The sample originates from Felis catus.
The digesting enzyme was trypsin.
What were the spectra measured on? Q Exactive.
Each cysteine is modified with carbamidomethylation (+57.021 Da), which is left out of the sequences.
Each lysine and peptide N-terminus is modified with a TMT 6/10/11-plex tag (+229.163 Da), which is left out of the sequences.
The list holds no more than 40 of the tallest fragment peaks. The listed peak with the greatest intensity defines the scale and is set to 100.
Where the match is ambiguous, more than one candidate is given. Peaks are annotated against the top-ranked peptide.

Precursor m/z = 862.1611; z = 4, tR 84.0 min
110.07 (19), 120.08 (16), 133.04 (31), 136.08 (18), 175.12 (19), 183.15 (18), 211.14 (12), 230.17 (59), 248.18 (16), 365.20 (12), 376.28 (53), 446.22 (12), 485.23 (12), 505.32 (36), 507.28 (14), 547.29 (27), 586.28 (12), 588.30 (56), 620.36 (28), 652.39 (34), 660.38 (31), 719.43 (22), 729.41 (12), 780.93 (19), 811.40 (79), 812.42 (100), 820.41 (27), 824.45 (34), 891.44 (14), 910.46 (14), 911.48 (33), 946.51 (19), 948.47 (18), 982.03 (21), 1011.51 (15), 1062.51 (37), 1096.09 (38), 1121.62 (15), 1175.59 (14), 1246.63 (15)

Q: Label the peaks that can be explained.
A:
120.08  immonium F
133.04  immonium C(cam)
183.15  internal PL-CO
211.14  internal PL
230.17  intact tag
376.28  y(1)
505.32  y(2)
547.29  b(3)
652.39  y(3)
660.38  b(4)
812.42  y(4)
820.41  b(5)
891.44  b(6)
911.48  y(5)
948.47  b(7)
1062.51  b(8)
1121.62  y(7)
1175.59  b(9)
1246.63  b(10)

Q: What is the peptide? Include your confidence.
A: STELCAGNLAGGTDSCQGDSGGPLVCFEK
Probability: 0.99

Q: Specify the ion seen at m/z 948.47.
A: m/z 948.47, ion b(7), the first 7 residues (STELCAG), charge 1+.

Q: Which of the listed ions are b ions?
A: b3, b4, b5, b6, b7, b8, b9 and b10.

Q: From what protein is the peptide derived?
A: Plasminogen (PLG, A0ABI7ZLQ3), residues 743 to 771.

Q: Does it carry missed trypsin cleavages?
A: Missed cleavages: none.